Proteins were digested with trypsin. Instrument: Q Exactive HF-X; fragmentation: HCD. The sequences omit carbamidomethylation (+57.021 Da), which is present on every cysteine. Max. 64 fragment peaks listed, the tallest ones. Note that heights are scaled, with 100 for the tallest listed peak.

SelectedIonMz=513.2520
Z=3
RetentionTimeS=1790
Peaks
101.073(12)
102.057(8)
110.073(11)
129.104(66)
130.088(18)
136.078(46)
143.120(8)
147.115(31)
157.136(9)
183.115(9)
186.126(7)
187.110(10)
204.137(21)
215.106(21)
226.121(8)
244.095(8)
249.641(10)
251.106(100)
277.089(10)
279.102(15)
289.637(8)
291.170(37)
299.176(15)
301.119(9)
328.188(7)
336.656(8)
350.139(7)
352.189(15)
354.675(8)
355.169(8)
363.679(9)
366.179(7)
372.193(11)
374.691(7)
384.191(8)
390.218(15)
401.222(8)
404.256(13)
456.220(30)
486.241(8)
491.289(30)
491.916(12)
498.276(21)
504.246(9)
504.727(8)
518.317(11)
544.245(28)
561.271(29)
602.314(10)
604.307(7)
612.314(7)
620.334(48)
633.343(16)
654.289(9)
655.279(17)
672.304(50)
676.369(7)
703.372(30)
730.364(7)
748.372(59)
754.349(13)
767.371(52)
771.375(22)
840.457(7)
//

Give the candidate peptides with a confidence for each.
* KNEGDQVM[+15.9949]ESLSGK: 99%

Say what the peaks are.
101.073 (immonium Q); 102.057 (immonium E); 129.104 (y1-H2O); 130.088 (y1-NH3); 147.115 (y1); 186.126 (y2-H2O); 187.110 (y2-NH3); 204.137 (y2); 226.121 (b2-NH3); 291.170 (y3); 301.119 (internal-NEG); 336.656 (b6 2+); 352.189 (y7-CH4SO 2+); 355.169 (b3-NH3); 372.193 (b3); 384.191 (y7 2+); 404.256 (y4); 491.289 (y5); 491.916 (precursor-CH4SO 3+); 544.245 (b5); 620.334 (y6); 654.289 (b6-H2O); 655.279 (b6-NH3); 672.304 (b6); 703.372 (y7-CH4SO); 754.349 (b7-NH3); 767.371 (y7); 771.375 (b7)
Probably mixed in: DYDDKGWK (2+), giving 279.102 (b2); 390.218 (y3); 518.317 (y4); 633.343 (y5); 748.372 (y6)